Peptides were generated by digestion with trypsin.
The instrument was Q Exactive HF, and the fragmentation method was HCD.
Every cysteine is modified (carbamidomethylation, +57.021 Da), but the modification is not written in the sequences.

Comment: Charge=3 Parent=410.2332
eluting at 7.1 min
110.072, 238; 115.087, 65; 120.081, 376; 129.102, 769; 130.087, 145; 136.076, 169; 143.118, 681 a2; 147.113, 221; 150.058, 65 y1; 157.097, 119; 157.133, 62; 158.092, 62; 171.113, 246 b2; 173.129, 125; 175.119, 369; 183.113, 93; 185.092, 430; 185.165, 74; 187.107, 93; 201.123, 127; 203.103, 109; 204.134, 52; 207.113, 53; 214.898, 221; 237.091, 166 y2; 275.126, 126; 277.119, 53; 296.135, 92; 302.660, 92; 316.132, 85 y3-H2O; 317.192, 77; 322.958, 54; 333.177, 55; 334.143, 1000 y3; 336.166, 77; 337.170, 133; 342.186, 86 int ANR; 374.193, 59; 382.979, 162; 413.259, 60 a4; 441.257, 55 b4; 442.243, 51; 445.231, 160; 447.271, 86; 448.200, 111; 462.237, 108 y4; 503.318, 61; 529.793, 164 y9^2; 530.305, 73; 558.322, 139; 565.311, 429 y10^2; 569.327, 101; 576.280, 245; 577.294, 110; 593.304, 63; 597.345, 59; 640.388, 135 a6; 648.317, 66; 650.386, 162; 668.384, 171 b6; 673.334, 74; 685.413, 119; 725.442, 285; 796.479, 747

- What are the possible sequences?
  VANRLNVKPSM
Estimated confidence: 0.99
Alternative assignments: nothing close

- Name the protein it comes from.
  Catalase (LOC100846426, I1HWC4), residues 486 to 496.